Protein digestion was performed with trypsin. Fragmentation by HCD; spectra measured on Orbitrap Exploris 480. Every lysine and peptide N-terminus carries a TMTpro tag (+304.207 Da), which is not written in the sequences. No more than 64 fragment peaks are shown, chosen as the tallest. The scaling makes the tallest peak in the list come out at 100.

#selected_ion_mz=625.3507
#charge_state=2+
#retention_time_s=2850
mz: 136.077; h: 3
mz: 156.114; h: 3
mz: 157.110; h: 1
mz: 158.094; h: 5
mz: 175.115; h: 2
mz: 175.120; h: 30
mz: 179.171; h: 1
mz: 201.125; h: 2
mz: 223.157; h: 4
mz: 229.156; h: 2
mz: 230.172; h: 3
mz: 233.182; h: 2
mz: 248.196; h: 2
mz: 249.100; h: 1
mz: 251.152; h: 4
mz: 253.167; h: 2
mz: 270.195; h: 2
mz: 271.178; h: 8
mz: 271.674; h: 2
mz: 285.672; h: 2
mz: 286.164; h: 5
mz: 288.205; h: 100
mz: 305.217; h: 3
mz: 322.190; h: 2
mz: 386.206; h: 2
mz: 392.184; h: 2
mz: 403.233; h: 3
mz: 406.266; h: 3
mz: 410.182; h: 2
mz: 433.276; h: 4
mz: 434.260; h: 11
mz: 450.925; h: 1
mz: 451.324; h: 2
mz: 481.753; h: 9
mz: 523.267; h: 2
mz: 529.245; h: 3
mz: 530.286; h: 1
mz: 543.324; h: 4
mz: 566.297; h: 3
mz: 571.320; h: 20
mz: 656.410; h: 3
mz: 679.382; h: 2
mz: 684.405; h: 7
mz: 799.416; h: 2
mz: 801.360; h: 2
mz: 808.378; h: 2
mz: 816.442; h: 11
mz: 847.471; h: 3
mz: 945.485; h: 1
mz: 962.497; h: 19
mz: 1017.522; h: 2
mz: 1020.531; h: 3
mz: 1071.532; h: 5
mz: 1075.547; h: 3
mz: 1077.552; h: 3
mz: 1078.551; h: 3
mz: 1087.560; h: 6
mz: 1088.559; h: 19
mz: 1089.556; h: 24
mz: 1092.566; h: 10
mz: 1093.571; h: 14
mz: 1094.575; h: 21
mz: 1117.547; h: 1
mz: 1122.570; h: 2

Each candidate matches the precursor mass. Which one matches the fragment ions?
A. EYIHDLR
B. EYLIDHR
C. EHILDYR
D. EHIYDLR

EHIYDLR, candidate D. Matched b and y ion counts: 8 for A, 3 for B, 7 for C and 12 for D.

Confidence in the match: 99%
Annotation:
m/z 288.21: y2+
m/z 175.12: y1+
m/z 571.32: b2+
m/z 962.50: b5+
m/z 434.26: b1+
m/z 816.44: y6+
m/z 481.75: b5++
m/z 271.18: y2-NH3+
m/z 684.41: b3+
m/z 158.09: y1-NH3+
m/z 251.15: HI internal
m/z 223.16: HI-CO internal
m/z 543.32: a2+
m/z 403.23: y3+
m/z 529.25: HIYD internal
m/z 305.22: tag ion
m/z 566.30: y4+
m/z 847.47: b4+
m/z 406.27: a1+
m/z 136.08: immonium Y
m/z 656.41: a3+
m/z 392.18: IYD internal
m/z 679.38: y5+
m/z 386.21: y3-NH3+
m/z 270.20: y2-H2O+
m/z 799.42: y6-NH3+
m/z 157.11: y1-H2O+